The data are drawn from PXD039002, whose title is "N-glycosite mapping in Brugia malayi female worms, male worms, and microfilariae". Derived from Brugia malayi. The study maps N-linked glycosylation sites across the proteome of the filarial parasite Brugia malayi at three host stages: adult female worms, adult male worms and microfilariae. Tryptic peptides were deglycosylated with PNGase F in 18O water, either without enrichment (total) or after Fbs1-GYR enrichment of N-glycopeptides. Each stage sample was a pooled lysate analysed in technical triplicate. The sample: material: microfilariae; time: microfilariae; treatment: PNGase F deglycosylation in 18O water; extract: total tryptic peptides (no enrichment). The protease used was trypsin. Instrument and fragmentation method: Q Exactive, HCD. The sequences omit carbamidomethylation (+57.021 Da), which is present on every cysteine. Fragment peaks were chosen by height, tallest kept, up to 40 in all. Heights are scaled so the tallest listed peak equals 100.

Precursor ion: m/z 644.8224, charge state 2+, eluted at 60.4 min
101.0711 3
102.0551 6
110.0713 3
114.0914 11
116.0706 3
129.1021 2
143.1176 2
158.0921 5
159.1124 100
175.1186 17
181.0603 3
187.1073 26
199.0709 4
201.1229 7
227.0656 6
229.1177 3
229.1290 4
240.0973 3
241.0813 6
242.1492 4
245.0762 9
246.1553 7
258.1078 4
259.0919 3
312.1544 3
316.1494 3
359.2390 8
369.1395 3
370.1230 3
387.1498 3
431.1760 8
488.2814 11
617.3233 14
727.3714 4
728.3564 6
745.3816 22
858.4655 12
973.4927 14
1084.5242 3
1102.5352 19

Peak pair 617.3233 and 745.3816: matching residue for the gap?
The interval measures 128.0583 and matches glutamine (Q), residue mass 128.0586.

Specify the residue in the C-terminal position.
Arginine, i.e. R.

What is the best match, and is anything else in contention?
SVEDIQEELAR [confident, 99%]

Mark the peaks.
101.0711 -> Q immonium | 102.0551 -> E immonium | 158.0921 -> y_1-NH3 | 159.1124 -> a_2 | 175.1186 -> y_1 | 187.1073 -> b_2 | 201.1229 -> internal VE-CO | 227.0656 -> internal ED-H2O | 229.1177 -> internal VE | 229.1290 -> y_2-NH3 | 240.0973 -> internal QE-H2O | 241.0813 -> internal EE-H2O | 242.1492 -> internal IQ | 245.0762 -> internal ED | 246.1553 -> y_2 | 258.1078 -> internal QE | 259.0919 -> internal EE | 316.1494 -> b_3 | 359.2390 -> y_3 | 369.1395 -> internal QEE-H2O | 387.1498 -> internal QEE | 431.1760 -> b_4 | 488.2814 -> y_4 | 617.3233 -> y_5 | 727.3714 -> y_6-H2O | 728.3564 -> y_6-NH3 | 745.3816 -> y_6 | 858.4655 -> y_7 | 973.4927 -> y_8 | 1084.5242 -> y_9-H2O | 1102.5352 -> y_9

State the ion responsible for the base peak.
For m/z 159.1124, the assignment is a_2: the first 2 residues (SV), charge 1+, minus CO.

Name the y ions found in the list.
y1, y2, y3, y4, y5, y6, y7, y8 and y9.

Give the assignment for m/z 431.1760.
Identity of m/z 431.1760: b_4 - the first 4 residues (SVED), charge 1+.

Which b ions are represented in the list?
b2, b3 and b4.